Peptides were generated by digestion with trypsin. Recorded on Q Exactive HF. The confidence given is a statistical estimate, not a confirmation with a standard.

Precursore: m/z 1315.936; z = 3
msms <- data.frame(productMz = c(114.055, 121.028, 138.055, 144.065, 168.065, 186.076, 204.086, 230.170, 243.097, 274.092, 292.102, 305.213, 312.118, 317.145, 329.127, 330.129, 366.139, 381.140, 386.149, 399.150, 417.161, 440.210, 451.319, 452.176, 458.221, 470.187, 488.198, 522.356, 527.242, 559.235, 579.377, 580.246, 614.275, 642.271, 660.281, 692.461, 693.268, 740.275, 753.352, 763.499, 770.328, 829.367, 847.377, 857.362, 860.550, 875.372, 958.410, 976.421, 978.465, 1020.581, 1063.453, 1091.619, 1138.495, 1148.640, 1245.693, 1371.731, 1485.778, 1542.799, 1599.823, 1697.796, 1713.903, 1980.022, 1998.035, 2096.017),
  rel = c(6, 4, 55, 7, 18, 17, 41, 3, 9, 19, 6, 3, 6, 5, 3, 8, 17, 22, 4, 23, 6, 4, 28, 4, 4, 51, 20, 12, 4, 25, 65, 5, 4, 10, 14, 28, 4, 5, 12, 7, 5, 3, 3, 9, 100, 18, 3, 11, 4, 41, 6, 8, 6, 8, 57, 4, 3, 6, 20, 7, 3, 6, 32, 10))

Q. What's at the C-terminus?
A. The residue is lysine (K).

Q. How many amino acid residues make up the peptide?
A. It contains 40 residues.

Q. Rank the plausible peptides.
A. [Acetyl]-AESSAATQSPSVSSSSSGAEPSTLGGGGGS[Phospho]PGAC[Carbamidomethyl]PALGAK[TMTpro]
Confidence: confident
Other possibilities: none close

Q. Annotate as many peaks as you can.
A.
451.319  y1
522.356  y2
579.377  y3
692.461  y4
763.499  y5
860.550  y6
1020.581  y7
1091.619  y8
1148.640  y9
1245.693  y10
1697.796  y16
2096.017  y20
114.055  b1
243.097  b2
330.129  b3
417.161  b4
488.198  b5
559.235  b6
660.281  b7
875.372  b9
1371.731  y12-H3PO4
1485.778  y14-H3PO4
1542.799  y15-H3PO4
1599.823  y16-H3PO4
1998.035  y20-H3PO4
312.118  b3-H2O
399.150  b4-H2O
470.187  b5-H2O
642.271  b7-H2O
770.328  b8-H2O
857.362  b9-H2O
847.377  a9
317.145  internal-TQS
329.127  internal-AC[Carbamidomethyl]P
386.149  internal-PGAC[Carbamidomethyl]
458.221  internal-PSVSS
305.213  cleaved tag

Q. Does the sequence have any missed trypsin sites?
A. Zero missed sites.

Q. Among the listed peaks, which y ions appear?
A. y1, y2, y3, y4, y5, y6, y7, y8, y9, y10, y16 and y20.

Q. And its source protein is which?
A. Reticulon-3 (Rtn3, Q6RJR6), residues 2 to 41.